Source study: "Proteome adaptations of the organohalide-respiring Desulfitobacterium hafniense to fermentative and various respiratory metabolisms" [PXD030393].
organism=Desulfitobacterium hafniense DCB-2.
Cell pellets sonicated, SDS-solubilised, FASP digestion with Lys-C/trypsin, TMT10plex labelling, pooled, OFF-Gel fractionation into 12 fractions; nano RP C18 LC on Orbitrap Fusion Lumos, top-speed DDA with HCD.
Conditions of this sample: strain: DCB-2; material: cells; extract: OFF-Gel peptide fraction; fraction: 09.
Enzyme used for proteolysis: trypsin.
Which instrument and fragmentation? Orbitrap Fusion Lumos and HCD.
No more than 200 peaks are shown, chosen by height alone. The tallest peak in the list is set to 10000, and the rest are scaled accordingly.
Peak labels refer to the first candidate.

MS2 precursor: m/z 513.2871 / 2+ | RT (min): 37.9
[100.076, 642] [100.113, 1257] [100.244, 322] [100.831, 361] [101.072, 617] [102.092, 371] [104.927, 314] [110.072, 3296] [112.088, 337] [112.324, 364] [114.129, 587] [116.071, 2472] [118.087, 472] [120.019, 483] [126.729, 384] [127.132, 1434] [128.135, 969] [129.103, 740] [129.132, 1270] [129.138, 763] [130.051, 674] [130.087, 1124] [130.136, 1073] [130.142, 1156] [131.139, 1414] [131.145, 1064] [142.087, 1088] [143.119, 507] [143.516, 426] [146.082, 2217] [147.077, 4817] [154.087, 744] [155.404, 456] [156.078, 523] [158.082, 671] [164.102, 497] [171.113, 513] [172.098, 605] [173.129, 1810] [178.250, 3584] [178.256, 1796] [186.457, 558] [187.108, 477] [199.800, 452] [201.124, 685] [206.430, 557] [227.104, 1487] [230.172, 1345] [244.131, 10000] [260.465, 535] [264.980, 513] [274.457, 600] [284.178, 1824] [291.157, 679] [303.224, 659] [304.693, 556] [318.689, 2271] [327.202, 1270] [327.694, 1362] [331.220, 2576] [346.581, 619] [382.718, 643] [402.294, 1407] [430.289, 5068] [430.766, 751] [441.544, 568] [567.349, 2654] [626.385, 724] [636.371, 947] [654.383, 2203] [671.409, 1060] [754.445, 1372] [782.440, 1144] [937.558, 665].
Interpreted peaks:
y1	147.077
y2	244.131
b1	331.220
b2	430.289
b3	567.349
b4	654.383
b4 2+	327.694
b5	782.440
y2-NH3	227.104
b4-H2O	636.371
b4-H2O 2+	318.689
b5-H2O 2+	382.718
a1	303.224
a2	402.294
a4	626.385
a5	754.445
Imm-Q	101.072
Imm-H	110.072
intact tag	230.172
tag reporter	127.132
tag reporter	128.135
tag reporter	129.132
tag reporter	129.138
tag reporter	130.136
tag reporter	130.142
tag reporter	131.139
tag reporter	131.145
Plausible peptides:
- (tmt)-TVHSQPQ, probability 0.98
Modifications: a TMT 6/10/11-plex tag on the N-terminus; Formula: C41[13C]4H73N12[15N]O14; Theoretical neutral mass: 1024.5504 Da; Explained intensity: 58%; Cleavages seen: 6 of 6; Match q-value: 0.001; Protein: Homoserine kinase (thrB, B8FU92); Position in protein: 153-159; Observed mass: 1024.560 Da; Order not shown by the fragments: none